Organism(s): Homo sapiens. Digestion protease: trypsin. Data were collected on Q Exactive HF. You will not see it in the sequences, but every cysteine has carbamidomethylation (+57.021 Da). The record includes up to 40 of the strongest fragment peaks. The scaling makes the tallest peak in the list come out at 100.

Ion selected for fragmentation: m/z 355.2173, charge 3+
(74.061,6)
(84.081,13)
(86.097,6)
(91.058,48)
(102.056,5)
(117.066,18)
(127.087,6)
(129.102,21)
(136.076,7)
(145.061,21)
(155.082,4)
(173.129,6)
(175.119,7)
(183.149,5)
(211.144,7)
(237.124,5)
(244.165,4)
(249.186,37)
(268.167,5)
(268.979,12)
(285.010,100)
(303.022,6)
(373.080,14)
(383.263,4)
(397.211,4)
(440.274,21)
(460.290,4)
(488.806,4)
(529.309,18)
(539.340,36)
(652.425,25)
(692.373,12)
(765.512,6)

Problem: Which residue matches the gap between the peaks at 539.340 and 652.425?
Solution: The residue mass of leucine or isoleucine (L/I) is 113.084, which matches the gap of 113.085.

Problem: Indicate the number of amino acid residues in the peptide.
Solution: 10 residues long.

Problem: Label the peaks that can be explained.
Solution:
- 539.340: y4
- 652.425: y5
- 145.061: b2
- 440.274: y3
- 117.066: a2
- 84.081: imm(K-NH3)
- 175.119: y1
- 86.097: imm(L/I)
- 765.512: y6
- 268.167: internal GPL
- 488.806: y9(2+)
- 460.290: y8(2+)
- 383.263: y6(2+)

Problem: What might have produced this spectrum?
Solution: SGGPLIVHKR
Posterior probability: 99%

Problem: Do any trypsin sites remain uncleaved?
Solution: 1, C-terminal to K9.

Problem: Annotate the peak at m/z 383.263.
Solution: That's y6(2+) at m/z 383.263, in other words the last 6 residues (LIVHKR), charge 2+.

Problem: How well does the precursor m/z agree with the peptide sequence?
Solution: The computed m/z is 355.2172; the error is therefore +0.2 ppm.

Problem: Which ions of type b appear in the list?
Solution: b2.